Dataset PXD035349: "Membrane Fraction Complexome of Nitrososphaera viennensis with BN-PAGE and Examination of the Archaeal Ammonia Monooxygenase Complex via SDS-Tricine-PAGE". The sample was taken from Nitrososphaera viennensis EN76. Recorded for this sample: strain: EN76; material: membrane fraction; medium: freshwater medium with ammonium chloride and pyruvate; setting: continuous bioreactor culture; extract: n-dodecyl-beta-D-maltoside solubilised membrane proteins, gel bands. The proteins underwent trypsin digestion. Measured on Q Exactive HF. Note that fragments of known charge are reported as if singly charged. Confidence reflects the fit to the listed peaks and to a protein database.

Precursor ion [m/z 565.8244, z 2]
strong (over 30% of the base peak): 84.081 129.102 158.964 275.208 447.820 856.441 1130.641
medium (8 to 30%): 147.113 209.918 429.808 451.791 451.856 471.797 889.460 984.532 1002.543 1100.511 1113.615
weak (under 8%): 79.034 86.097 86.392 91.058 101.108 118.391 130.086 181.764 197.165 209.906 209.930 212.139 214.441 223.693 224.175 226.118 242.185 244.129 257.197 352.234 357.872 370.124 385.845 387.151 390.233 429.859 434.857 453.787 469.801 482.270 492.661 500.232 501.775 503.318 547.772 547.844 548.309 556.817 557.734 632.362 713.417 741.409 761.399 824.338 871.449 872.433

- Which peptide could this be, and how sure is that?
  KLQEEIDKK - 99%

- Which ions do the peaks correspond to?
  immonium K-NH3 = 84.081, immonium L/I = 86.097, a1 = 101.108, y1-H2O = 129.102, y1-NH3 = 130.086, y1 = 147.113, b2-H2O = 224.175, b2 = 242.185, y2-H2O = 257.197, y2 = 275.208, b3-H2O = 352.234, internal-QEE = 387.151, y3 = 390.233, internal-LQEE = 500.232, y8²⁺ = 501.775, y4 = 503.318, prec-H2O²⁺ = 556.817, y5 = 632.362, a6 = 713.417, b6 = 741.409, y6 = 761.399, b7 = 856.441, y7-H2O = 871.449, y7-NH3 = 872.433, y7 = 889.460, b8 = 984.532, y8 = 1002.543, prec = 1130.641

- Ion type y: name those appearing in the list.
  y1, y2, y3, y4, y5, y6, y7 and y8.

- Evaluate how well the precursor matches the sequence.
  The theoretical m/z is 565.8244, which gives an error of 0.0 ppm.